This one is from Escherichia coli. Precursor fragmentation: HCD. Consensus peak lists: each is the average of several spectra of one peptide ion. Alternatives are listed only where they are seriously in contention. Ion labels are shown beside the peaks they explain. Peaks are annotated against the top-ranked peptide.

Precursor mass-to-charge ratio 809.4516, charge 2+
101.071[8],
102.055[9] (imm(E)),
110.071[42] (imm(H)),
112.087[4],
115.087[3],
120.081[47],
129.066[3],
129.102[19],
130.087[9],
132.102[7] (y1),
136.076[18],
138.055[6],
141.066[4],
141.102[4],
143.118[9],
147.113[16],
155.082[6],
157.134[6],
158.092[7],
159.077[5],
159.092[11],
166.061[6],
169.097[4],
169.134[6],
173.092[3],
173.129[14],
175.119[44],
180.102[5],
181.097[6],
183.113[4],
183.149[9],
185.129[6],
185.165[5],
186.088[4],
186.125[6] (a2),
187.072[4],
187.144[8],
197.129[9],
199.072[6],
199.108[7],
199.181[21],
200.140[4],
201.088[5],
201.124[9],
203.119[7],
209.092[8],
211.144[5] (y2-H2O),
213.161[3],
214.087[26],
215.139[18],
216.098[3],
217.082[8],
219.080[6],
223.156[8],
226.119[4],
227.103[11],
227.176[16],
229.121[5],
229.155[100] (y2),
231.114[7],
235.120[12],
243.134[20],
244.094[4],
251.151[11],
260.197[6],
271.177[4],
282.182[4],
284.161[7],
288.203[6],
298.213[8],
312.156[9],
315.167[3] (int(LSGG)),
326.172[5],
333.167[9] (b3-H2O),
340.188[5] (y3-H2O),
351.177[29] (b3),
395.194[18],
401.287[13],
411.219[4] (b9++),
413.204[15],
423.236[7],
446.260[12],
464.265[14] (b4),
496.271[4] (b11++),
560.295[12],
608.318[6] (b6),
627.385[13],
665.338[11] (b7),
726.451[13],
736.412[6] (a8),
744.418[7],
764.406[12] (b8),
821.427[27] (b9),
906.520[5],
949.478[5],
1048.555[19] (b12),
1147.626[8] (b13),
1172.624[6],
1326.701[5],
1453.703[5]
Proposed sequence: NVHLSGGVGIGGVLEPL - 99%
Modified residues: none
Elemental formula: C72H120N20O22
Theoretical neutral mass: 1616.8886 Da
Matched intensity: 31%
Backbone bonds with an ion: 11 of 16
Protein match: 2,3,4,5-tetrahydropyridine-2,6-dicarboxylate N-succinyltransferase (dapD, P0A9D8)
Protein positions: 155-171
Taxon: Escherichia coli
Order not fixed by the main ion series: N1-H3, S5-G6, I10-G11, L14-E15